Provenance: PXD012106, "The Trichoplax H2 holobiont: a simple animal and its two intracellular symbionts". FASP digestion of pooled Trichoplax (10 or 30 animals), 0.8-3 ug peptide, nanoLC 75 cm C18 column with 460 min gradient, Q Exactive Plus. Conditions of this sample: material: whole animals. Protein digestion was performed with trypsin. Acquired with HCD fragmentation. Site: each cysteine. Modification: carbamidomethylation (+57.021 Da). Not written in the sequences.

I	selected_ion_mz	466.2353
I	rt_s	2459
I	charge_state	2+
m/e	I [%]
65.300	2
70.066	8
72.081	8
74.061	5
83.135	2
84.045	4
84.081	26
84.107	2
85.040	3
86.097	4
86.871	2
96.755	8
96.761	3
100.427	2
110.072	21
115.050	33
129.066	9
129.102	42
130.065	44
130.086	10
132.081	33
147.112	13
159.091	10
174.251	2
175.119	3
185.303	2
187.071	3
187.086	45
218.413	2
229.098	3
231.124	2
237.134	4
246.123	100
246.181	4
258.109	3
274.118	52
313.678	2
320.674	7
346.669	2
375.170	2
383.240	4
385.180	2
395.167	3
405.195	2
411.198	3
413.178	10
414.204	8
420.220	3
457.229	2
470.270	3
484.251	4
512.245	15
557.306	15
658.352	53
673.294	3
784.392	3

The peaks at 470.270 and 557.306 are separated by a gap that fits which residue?
Taking the difference yields 87.036, in agreement with serine (S), residue mass 87.032.

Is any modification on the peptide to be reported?
No, there is none to report.

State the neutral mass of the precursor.
Using (m/z − 1.00728) × 2, the mass is 930.456 Da.

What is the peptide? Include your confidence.
SWTSSHVK
Estimated confidence: high

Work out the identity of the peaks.
147.112  y1
246.181  y2
383.240  y3
470.270  y4
557.306  y5
658.352  y6
274.118  b2
129.102  y1-H2O
130.086  y1-NH3
320.674  y6-H2O(2+)
414.204  y7-NH3(2+)
246.123  a2
457.229  p-H2O(2+)
237.134  internal HV
411.198  internal SSHV
413.178  internal TSSH
72.081  imm. V
74.061  imm. T
84.081  imm. K-NH3
110.072  imm. H
159.091  imm. W